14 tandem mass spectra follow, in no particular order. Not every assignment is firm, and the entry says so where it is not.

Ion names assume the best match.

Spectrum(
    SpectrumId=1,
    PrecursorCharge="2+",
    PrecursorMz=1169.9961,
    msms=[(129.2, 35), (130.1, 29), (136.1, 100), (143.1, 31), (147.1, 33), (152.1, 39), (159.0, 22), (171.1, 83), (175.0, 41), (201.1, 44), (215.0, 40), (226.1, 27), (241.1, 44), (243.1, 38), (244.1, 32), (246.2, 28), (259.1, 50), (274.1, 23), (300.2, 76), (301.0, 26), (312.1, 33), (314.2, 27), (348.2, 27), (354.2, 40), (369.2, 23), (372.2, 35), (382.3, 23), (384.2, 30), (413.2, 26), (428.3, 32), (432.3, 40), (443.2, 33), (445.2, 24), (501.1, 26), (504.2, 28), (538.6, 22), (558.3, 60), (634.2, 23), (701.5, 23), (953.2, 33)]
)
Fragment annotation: no assignments
Best candidate: unknown

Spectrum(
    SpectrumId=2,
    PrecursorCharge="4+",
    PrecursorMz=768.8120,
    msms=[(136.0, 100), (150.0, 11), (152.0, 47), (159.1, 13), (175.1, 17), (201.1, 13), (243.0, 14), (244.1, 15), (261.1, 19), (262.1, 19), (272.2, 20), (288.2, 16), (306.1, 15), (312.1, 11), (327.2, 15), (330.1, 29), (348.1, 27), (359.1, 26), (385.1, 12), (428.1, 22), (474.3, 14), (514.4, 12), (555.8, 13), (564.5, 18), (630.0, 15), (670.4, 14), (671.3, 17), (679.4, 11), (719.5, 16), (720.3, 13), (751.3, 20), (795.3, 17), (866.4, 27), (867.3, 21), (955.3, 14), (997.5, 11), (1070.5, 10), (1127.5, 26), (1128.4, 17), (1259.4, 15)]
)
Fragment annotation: no assignments
Best candidate: not identified

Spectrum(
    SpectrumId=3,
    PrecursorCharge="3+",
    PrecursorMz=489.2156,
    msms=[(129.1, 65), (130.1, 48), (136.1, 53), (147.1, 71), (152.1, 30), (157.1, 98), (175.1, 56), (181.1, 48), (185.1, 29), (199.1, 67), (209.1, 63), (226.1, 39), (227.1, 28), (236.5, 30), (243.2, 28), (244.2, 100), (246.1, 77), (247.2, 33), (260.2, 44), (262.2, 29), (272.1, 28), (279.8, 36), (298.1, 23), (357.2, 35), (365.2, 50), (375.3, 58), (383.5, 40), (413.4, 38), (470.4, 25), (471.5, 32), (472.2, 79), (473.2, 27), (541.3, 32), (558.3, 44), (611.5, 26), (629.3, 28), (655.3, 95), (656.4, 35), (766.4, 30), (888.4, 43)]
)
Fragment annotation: 175.1 y1+; 246.1 y2+; 375.3 y3+; 472.2 y4+; 298.1 b3+; 357.2 b7++; 157.1 y1-H2O+; 541.3 y5-H3PO4+; 199.1 a2+; 470.4 a5+; 473.2 y4+ 13C
Best candidate: EPAISSQNS[Phospho]PEAR (90%) or EPAIS[Phospho]SQNSPEAR (5%)

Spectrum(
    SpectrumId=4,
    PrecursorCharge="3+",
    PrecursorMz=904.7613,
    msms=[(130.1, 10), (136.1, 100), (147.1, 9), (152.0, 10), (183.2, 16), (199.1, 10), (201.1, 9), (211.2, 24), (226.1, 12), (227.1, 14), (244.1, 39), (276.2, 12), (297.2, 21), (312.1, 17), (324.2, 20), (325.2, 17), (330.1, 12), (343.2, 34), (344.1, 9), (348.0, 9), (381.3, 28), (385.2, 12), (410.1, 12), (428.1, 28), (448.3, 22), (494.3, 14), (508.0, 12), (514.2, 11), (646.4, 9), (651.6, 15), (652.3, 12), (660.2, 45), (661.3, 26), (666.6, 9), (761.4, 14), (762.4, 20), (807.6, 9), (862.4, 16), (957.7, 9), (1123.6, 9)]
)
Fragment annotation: no assignments
Best candidate: not identified

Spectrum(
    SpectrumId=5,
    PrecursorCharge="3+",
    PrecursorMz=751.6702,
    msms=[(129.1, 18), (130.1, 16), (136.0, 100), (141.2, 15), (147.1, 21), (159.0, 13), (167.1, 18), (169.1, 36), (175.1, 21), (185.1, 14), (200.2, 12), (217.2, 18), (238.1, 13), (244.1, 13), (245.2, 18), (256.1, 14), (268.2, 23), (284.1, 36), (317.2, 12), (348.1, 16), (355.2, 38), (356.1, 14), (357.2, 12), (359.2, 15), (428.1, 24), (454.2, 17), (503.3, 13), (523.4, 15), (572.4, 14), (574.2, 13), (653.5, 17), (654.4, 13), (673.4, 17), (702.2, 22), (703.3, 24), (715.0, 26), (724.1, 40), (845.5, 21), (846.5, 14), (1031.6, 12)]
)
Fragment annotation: no assignments
Best candidate: unassigned

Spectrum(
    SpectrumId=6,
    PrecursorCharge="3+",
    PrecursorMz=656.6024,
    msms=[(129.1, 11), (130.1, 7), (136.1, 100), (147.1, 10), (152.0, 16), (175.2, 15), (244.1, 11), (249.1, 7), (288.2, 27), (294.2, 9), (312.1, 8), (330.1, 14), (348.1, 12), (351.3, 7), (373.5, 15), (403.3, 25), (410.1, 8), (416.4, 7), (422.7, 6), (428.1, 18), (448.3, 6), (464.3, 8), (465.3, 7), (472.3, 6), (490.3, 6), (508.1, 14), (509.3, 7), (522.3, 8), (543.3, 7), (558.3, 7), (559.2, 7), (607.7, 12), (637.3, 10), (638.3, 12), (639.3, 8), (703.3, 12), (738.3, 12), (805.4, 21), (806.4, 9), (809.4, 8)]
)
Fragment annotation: 175.2 y1+; 288.2 y2+; 403.3 y3+; 490.3 y4+; 637.3 y5+; 738.3 y6+; 809.4 y7+; 294.2 b2+; 422.7 b6++; 472.3 y4-H2O+; 464.3 b4-H3PO4+; 129.1 a1+
Best candidate: RHS[Phospho]TS[Phospho]DLSDATFSDIR (45%) or RHST[Phospho]S[Phospho]DLSDATFSDIR (30%) or RHS[Phospho]T[Phospho]SDLSDATFSDIR (15%)

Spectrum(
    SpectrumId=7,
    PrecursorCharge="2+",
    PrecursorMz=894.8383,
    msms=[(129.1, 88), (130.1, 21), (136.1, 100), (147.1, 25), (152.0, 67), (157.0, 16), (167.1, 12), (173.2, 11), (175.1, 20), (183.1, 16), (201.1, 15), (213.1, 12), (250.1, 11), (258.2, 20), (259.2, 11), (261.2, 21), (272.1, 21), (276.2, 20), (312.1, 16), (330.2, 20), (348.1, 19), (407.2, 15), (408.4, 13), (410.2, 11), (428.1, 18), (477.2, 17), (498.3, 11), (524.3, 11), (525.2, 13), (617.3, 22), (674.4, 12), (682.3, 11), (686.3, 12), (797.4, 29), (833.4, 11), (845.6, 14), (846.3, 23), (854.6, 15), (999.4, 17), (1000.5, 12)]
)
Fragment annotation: no assignments
Best candidate: unidentified

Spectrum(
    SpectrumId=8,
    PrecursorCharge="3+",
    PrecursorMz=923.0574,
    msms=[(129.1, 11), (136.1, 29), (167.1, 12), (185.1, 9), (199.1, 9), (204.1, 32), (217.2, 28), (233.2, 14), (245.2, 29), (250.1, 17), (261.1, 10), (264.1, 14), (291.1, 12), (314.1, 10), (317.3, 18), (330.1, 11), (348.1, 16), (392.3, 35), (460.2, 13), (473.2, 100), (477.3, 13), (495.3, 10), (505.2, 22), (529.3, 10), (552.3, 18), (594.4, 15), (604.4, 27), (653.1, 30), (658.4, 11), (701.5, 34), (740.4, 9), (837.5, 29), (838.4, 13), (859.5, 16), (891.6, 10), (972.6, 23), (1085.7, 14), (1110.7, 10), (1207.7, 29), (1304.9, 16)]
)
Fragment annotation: no assignments
Best candidate: no peptide assigned

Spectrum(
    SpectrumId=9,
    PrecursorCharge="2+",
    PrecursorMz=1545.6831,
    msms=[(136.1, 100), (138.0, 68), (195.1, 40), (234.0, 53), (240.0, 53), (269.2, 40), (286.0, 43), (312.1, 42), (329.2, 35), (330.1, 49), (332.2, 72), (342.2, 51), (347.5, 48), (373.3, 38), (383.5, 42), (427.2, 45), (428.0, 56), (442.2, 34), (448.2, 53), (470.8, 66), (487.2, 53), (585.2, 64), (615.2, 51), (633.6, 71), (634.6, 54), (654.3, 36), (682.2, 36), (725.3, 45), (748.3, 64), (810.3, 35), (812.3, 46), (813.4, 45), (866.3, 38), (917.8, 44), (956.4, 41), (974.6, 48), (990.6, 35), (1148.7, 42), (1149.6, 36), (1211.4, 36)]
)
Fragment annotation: no assignments
Best candidate: none found

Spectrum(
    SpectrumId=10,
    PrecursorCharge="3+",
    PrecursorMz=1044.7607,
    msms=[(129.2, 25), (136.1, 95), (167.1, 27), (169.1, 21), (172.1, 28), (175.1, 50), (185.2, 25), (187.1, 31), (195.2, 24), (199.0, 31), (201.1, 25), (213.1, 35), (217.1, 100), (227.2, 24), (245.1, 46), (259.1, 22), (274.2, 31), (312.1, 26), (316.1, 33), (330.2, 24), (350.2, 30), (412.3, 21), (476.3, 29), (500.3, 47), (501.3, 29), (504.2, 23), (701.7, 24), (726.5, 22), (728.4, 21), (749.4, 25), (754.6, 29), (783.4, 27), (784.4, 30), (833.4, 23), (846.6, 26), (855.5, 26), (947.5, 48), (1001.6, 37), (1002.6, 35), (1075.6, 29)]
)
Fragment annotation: no assignments
Best candidate: unknown

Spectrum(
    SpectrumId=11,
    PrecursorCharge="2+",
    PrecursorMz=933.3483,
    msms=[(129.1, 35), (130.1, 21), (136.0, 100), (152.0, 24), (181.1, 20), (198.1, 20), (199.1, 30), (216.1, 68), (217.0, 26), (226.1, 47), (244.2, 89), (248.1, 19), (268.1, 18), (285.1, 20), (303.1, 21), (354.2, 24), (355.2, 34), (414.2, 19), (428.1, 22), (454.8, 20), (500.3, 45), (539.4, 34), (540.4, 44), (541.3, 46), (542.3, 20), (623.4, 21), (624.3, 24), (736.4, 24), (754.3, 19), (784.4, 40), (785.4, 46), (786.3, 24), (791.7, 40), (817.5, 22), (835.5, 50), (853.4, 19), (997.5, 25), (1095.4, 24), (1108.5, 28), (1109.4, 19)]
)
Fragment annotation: no assignments
Best candidate: not identified

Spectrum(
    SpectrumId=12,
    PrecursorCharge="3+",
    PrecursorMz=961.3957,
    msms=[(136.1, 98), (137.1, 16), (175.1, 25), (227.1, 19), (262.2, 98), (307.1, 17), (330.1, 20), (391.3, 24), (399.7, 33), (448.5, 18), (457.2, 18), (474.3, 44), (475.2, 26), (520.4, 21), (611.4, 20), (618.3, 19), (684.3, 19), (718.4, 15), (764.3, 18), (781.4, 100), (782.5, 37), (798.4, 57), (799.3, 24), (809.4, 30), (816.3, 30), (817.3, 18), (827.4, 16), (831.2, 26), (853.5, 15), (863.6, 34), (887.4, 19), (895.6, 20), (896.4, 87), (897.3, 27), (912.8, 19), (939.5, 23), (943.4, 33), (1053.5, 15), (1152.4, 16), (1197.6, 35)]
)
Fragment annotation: no assignments
Best candidate: no reliable match

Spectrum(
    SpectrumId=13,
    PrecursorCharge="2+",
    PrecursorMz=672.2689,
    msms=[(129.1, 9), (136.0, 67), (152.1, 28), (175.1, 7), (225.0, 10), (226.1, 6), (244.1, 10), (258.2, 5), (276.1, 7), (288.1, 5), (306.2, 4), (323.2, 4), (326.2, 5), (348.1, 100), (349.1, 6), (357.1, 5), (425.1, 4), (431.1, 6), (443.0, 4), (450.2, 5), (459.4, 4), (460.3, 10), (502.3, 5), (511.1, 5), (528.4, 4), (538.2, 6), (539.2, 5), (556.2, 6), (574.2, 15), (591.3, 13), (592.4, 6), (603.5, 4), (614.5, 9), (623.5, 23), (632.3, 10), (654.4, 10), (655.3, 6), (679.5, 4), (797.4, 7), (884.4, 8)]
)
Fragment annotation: 175.1 y1+; 276.1 y2+; 591.3 y5+; 225.0 b2+; 258.2 y2-H2O+; 574.2 y5-NH3+; 797.4 y7-H3PO4+; 884.4 y8-H3PO4+; 431.1 b4-H2O+; 623.5 precursor-H3PO4++; 592.4 y5+ 13C
Best candidate: HSHSHS[Phospho]PMSTR (75%) or HSHS[Phospho]HSPMSTR (20%)

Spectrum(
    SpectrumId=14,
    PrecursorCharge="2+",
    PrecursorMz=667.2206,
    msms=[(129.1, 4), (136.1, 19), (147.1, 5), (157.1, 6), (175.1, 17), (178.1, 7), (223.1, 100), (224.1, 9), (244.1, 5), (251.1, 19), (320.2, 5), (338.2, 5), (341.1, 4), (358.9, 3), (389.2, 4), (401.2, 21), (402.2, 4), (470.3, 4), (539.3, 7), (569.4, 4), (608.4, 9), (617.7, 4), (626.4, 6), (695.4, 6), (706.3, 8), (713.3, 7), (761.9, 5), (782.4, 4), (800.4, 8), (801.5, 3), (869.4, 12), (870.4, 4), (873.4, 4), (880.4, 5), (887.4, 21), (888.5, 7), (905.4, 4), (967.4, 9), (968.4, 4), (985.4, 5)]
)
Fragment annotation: 175.1 y1+; 401.2 y3+; 251.1 b2+; 338.2 b3+; 157.1 y1-H2O+; 470.3 y4-H3PO4+; 985.4 y9-H3PO4+; 320.2 b3-H2O+; 223.1 a2+; 136.1 immonium Y; 402.2 y3+ 13C
Best candidate: SYSSS[Phospho]SSS[Phospho]PER (25%) or SYSS[Phospho]SSSS[Phospho]PER (25%) or SYSSSS[Phospho]SS[Phospho]PER (15%) or SYS[Phospho]SSSSS[Phospho]PER (10%)

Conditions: The specimen is from Mus musculus. The spectra were recorded on Orbitrap Fusion Lumos. Fragments were measured at unit resolution, so match them within 0.5 m/z.